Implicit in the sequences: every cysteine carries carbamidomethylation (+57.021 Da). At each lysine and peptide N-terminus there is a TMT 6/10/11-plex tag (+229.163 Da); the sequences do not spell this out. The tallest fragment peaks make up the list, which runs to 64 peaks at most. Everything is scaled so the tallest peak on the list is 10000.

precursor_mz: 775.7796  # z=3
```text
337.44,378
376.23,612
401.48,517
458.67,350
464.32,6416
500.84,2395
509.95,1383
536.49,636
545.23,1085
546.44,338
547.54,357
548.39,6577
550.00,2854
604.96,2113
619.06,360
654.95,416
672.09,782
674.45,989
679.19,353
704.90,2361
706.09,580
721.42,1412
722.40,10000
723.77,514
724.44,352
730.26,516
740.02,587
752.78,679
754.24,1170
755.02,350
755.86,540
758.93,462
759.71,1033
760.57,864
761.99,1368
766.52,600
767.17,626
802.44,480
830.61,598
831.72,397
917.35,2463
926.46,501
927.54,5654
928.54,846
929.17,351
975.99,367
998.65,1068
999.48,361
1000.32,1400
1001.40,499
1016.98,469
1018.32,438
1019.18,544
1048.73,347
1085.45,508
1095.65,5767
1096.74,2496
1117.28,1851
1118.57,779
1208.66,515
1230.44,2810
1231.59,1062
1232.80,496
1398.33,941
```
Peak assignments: y(1) +K (376.23), y(3) +PK (830.61), y(4) +P (927.54), y(4)(2+) (464.32), y(5) +A (998.65), y(6) +P (1095.65), y(6)(2+) (548.39), y(7) +L (1208.66), y(7)(2+) (604.96), y(9)(2+) +TV (704.90), b(3) +DAE (545.23), b(5) +EQ (802.44), b(6) +D (917.35), b(7) +T (1018.32), b(7)(2+) (509.95), b(9) +VL (1230.44), b(7)-H2O (1000.32), b(7)-H2O(2+) (500.84), y(3) M+1 (831.72), y(4) M+1 (928.54), y(5) M+1 (999.48), y(6) M+1 (1096.74), b(9) M+1 (1231.59)
Proposed sequence: DAEEQDTVLPAPPKK
Posterior probability: 0.99
Calculated monoisotopic mass: 2324.3196 Da | Mass error: -1.1 ppm | Intensity explained: 57% | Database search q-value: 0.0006 | From protein: Centriole, cilia and spindle-associated protein (Ccsap, Q8QZT2) | Location: 96-110

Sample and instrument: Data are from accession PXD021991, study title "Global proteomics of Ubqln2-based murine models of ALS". Organisms in this study: Homo sapiens and Mus musculus. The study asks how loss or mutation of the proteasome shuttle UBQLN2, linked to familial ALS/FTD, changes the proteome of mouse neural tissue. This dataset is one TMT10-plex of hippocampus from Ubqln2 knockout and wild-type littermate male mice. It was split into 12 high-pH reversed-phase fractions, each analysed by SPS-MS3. Conditions of this sample: material: hippocampus; tmt channels: Ubqln2 knockout and wild type littermates mixed; method: TMT10-plex SPS-MS3, Orbitrap Fusion; fraction: 1. Digestion was done with trypsin. Fragmentation method: CID. Fragment tolerance: 0.5 m/z.